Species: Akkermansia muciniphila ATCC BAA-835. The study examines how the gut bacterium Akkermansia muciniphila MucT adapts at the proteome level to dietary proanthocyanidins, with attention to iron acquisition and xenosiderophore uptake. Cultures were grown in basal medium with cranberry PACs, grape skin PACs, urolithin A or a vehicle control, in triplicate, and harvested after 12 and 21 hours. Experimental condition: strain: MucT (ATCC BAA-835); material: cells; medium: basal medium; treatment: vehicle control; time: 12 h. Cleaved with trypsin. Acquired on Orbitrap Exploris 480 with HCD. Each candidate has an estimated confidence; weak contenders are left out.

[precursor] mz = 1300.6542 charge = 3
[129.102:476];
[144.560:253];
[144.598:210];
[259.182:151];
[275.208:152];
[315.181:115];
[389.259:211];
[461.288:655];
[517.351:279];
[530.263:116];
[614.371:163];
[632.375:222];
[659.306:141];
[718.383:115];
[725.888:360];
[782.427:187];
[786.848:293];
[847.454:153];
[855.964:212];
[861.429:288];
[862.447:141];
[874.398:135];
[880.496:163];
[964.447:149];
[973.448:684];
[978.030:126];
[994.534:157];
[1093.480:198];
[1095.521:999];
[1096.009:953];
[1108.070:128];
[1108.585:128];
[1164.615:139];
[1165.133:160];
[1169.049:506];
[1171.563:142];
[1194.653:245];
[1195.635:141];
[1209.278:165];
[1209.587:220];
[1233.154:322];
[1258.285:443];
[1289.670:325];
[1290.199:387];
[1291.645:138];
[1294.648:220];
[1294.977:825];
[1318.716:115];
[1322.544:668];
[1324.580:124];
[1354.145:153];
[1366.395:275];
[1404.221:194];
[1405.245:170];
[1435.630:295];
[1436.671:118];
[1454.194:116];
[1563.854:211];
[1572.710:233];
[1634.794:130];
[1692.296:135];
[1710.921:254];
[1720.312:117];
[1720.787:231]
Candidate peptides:
1. KFLKDTFNTVQQIFPFPYIHIGGDECPMGDWKK (0.99)
Mods: none | Formula: C183H267N43O48S2 | Theoretical neutral mass: 3898.9215 Da | Explained intensity: 66% | Backbone bonds with an ion: 19 of 32 | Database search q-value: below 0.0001 | Protein: beta-N-acetylhexosaminidase (Amuc_1032, B2UQX3) | Location: 255-287 | Taxon: Akkermansia muciniphila | Precursor neutral mass: 3898.941 Da
Annotation:
1095.521,y19^2
1294.977,parent-NH3^3
973.448,y17^2
1322.544,y12
461.288,y3
1169.049,y20^2
129.102,y1-H2O
725.888,b12^2
1233.154,b20^2
1435.630,y13
786.848,y14^2
861.429,y7
517.351,b4
1710.921,b14
1194.653,b10
1572.710,y14
632.375,b5
1294.648,parent-H2O^3
855.964,b14^2
1563.854,b13
389.259,b3
1093.480,y9
1404.221,b24^2
782.427,b13^2
614.371,b5-H2O
880.496,b7
994.534,b8
847.454,b14-NH3^2
275.208,y2
259.182,b4^2
964.447,y8
1164.615,b19^2
1692.296,y29^2
1634.794,y28^2
1108.070,b18^2
978.030,b16^2
1720.312,b30^2
315.181,internal WK